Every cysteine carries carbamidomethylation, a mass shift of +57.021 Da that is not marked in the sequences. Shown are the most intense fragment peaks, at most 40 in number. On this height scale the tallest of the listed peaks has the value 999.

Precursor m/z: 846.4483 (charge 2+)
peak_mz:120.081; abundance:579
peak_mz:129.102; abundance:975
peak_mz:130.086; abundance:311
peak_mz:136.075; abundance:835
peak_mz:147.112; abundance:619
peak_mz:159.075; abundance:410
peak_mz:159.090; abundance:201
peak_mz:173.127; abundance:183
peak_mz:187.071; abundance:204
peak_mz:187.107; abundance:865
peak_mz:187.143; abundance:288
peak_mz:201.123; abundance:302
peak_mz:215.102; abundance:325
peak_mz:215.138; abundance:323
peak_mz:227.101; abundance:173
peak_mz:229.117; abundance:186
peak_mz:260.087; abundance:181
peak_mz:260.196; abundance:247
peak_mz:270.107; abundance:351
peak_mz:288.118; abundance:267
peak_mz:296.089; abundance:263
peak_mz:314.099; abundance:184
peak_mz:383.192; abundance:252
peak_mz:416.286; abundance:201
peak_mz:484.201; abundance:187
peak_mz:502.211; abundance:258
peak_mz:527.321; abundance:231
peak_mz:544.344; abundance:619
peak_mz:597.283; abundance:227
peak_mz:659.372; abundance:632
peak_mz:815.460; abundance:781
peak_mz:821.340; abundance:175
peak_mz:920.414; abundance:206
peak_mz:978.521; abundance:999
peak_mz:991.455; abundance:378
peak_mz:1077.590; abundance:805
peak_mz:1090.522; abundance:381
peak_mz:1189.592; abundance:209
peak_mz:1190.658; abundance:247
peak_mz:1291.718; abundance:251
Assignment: DVDATIVYGVN[Deamidated]QGVLK
Est. probability: 98%
PTMs: deamidation on N11
Ion assignments:
- y1+, 147.112
- y2+, 260.196
- y4+, 416.286
- y5+, 544.344
- y6+, 659.372
- y8+, 815.460
- y9+, 978.521
- y10+, 1077.590
- y12+, 1291.718
- b2+, 215.102
- b5+, 502.211
- y1-H2O+, 129.102
- y1-NH3+, 130.086
- y5-NH3+, 527.321
- b5-H2O+, 484.201
- b6-H2O+, 597.283
- a2+, 187.107
- internal DA-CO, 159.075
- internal DA, 187.071
- internal TI-CO, 187.143
- internal TI, 215.138
- internal DAT-H2O, 270.107
- internal DAT, 288.118
- imm(Y), 136.075

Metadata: The proteins were cleaved with trypsin. Spectra were acquired by HCD fragmentation; the instrument was Q Exactive Plus.